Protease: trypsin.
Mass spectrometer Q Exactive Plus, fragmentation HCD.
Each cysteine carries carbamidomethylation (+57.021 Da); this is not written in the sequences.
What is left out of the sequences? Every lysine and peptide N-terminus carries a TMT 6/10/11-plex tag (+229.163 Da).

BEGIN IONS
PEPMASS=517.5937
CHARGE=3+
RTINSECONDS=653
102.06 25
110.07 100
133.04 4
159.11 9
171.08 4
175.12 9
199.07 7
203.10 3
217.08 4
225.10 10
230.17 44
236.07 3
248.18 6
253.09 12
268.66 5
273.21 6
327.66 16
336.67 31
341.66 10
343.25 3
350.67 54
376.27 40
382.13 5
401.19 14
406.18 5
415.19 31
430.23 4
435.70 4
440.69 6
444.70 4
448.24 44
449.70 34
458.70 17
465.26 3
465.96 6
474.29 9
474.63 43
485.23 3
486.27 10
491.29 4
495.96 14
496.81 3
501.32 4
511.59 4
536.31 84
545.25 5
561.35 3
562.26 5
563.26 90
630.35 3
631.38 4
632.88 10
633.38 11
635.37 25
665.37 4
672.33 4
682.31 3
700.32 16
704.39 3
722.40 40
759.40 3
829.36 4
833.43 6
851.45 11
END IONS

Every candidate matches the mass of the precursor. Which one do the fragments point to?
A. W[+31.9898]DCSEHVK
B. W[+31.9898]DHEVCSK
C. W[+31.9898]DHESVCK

Candidate C. The matched b and y ions number 3 for A, 9 for B and 13 for C.

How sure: 90%
Marked peaks: 110.07 immonium H, 563.26 b2, 536.31 y2, 350.67 b3 2+, 448.24 b1, 230.17 whole tag, 376.27 y1, 722.40 y4, 449.70 b5-H2O 2+, 415.19 b4 2+, 635.37 y3, 102.06 immonium E, 458.70 b5 2+, 700.32 b3, 253.09 internal DH, 851.45 y5, 225.10 internal DH-CO, 341.66 b3-H2O 2+, 199.07 internal ES-H2O, 833.43 y5-H2O, 545.25 b2-H2O, 268.66 y2 2+, 382.13 internal DHE, 406.18 b4-H2O 2+, 672.33 a3, 511.59 p-H2O 3+, 829.36 b4, 217.08 internal ES, 133.04 immonium C(cam), 682.31 b3-H2O, 704.39 y4-H2O